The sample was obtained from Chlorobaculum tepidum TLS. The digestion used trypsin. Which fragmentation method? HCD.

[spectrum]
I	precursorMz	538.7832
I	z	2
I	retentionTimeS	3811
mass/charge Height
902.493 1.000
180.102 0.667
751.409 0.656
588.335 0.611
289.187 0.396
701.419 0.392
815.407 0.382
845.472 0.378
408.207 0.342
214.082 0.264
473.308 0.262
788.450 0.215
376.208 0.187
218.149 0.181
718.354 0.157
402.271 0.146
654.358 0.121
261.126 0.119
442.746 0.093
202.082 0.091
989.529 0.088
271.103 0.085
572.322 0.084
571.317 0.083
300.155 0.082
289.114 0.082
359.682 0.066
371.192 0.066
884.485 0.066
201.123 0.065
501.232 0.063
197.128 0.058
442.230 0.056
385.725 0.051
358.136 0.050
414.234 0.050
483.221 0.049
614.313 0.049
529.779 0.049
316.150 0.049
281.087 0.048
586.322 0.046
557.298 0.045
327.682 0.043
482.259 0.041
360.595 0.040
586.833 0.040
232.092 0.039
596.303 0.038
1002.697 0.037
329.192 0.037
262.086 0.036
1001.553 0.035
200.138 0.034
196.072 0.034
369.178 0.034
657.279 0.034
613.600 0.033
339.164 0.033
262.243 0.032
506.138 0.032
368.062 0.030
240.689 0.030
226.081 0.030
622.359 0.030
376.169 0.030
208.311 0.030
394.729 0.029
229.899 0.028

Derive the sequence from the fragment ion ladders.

The precursor appears at m/z 538.7832 with charge 2+; its neutral mass is 1075.552 Da.

y ladder, starting at 19.018 for water plus a proton, read from the C-terminus:
y2 218.149: +199.131 = maybe A + K; order not shown
y3 289.187: +71.038 = A
y4 402.271: +113.084 = L/I
y5 473.308: +71.037 = A
y6 588.335: +115.027 = D
y7 701.419: +113.084 = L/I
y8 788.450: +87.031 = S
y9 845.472: +57.022 = G
y10 902.493: +57.021 = G
y11 989.529: +87.036 = S
Gap from the last y ion to MH+: 87.03 = S

b fragments, read from the N-terminus, starting with one proton (1.007):
b 232.092: +231.085 = maybe C + K, or C + Q; order not shown
b 289.114: +57.022 = G

Putting the steps together: SSGGSLDALA[199.131]. This is not a full sequence. Read L as L or I.

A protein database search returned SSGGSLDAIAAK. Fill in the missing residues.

The gap of 199.131 is AK, calculated 199.132.
Calculated mass 1075.551 Da; observed 1075.552 Da.

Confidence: firm
Annotated peaks: y2 +AK at 218.149, y3 +A at 289.187, y4 +I at 402.271, y5 +A at 473.308, y6 +D at 588.335, y7 +L at 701.419, y8 +S at 788.450, y8²⁺ at 394.729, y9 +G at 845.472, y10 +G at 902.493, y11 +S at 989.529, b3 +SSG at 232.092, b4 +G at 289.114, y2-H2O at 200.138, y2-NH3 at 201.123, y8-H2O²⁺ at 385.725, y9-H2O²⁺ at 414.234, y10-H2O at 884.485, y10-H2O²⁺ at 442.746, b3-H2O at 214.082, b4-H2O at 271.103, b5-H2O at 358.136, b8-H2O at 657.279, precursor-H2O²⁺ at 529.779, SGG internal at 202.082, LDA internal at 300.155, SLD internal at 316.150, DAIA internal at 371.192